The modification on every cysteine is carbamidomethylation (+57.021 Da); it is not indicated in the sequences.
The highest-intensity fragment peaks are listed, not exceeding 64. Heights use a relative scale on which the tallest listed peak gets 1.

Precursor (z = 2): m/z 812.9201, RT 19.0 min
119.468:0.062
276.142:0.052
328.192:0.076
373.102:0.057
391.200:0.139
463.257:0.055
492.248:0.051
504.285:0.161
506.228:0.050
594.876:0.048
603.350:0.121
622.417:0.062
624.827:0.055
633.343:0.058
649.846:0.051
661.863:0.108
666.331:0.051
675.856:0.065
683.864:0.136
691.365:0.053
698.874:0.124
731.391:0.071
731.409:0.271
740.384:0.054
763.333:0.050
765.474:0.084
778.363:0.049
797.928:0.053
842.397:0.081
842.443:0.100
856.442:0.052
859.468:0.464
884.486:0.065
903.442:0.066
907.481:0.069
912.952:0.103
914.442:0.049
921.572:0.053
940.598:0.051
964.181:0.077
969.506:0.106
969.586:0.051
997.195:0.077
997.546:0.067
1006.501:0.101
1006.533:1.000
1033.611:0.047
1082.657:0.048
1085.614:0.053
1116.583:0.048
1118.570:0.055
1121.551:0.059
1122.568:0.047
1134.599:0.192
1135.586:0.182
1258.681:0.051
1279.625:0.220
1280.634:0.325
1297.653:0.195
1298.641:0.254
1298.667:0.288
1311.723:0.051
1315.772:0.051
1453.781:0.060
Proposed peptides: {"DIVYQFQQVIESR": "possible", "DLVYQFQQVIESR": "possible"}
The sequence fits with Ile and with Leu.
Neutral mass: 1623.826 Da
Explained peaks (first sequence): y3+ (391.200); y4+ (504.285); y5+ (603.350); y6+ (731.409); y7+ (859.468); y8+ (1006.533); y9+ (1134.599); y10+ (1297.653); y11++ (698.874); b3+ (328.192); b9+ (1121.551); y7-NH3+ (842.443); y9-H2O+ (1116.583); y10-H2O+ (1279.625); y10-NH3+ (1280.634); y10+ 13C (1298.667)

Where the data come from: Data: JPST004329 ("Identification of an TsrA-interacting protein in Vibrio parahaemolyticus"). Sample details: organism: Vibrio parahaemolyticus; strain: RIMD2210633. Digestion: trypsin.